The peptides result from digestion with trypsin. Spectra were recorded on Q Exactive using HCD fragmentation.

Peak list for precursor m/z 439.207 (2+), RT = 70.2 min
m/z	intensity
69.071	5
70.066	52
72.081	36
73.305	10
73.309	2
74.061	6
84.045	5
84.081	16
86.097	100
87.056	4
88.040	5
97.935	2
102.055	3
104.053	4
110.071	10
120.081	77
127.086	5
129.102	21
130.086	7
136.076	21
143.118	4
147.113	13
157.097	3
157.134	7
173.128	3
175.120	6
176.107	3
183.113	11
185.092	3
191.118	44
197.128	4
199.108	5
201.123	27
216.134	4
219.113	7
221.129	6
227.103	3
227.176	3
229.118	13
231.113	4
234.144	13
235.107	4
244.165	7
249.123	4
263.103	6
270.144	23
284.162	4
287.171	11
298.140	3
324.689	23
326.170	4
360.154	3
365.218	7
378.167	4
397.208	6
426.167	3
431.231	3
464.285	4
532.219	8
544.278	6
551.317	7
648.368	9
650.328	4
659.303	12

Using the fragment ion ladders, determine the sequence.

The precursor at m/z 439.207, charge 2+, has a neutral mass of 876.399 Da.

Here is the y series, read from the C-terminus and starting from water plus a proton (19.018):
y1 147.113: +128.095 = K
y2 234.144: +87.031 = S
y3 397.208: +163.064 = Y
y4 544.278: +147.070 = F
y5 659.303: +115.025 = D
Intact peptide (MH+) less the final y ion: 218.10 = a gap, perhaps A + F

These singly charged ions give only part of the sequence: (218.10 Da)DFYSK.

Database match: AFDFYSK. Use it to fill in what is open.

AF weighs 218.106, for the gap of 218.10.
Total: 876.402 Da calculated, 876.399 Da from the precursor.

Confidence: 0.99
Assigned peaks:
Imm-K-NH3 84.081
Imm-D 88.040
Imm-F 120.081
y1-H2O+ 129.102
y1-NH3+ 130.086
Imm-Y 136.076
y1+ 147.113
a2+ 191.118
y2-H2O+ 216.134
b2+ 219.113
y2+ 234.144
y3+ 397.208
int(DFY) 426.167
y4+ 544.278
y5+ 659.303